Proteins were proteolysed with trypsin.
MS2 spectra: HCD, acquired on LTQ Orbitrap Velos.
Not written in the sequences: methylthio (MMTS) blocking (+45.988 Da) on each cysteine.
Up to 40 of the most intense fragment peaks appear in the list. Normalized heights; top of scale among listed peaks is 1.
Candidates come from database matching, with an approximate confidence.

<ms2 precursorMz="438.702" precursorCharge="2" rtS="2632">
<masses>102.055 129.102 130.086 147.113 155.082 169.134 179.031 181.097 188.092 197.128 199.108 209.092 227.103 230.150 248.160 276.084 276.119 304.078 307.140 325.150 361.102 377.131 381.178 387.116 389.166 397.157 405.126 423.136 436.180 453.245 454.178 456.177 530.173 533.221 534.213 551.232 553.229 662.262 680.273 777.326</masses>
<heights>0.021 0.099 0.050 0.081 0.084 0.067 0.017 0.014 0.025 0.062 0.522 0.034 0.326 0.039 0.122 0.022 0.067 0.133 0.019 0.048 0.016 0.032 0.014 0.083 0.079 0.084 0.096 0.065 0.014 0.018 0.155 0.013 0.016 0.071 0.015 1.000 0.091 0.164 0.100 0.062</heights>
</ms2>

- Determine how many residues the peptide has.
  Residue count: 8.

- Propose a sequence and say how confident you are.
  1. VPEPGCTK: 0.99

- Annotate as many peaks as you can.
    147.11 y(1) +K
  248.16 y(2) +T
  397.16 y(3) +C
  454.18 y(4) +G
  551.23 y(5) +P
  276.12 y(5)^2
  680.27 y(6) +E
  777.33 y(7) +P
  389.17 y(7)^2
  197.13 b(2) +VP
  129.10 y(1)-H2O
  130.09 y(1)-NH3
  230.15 y(2)-H2O
  533.22 y(5)-H2O
  662.26 y(6)-H2O
  169.13 a(2)
  155.08 internal PG
  199.11 internal PE-CO
  209.09 internal PE-H2O
  227.10 internal PE
  304.08 internal PGC
  381.18 internal PEPG
  405.13 internal PGCT
  530.17 internal PEPGC
  102.06 imm(E)

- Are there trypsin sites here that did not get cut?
  Zero missed sites.

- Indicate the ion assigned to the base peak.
  The ion y(5) accounts for m/z 551.232: the last 5 residues (PGCTK), charge 1+.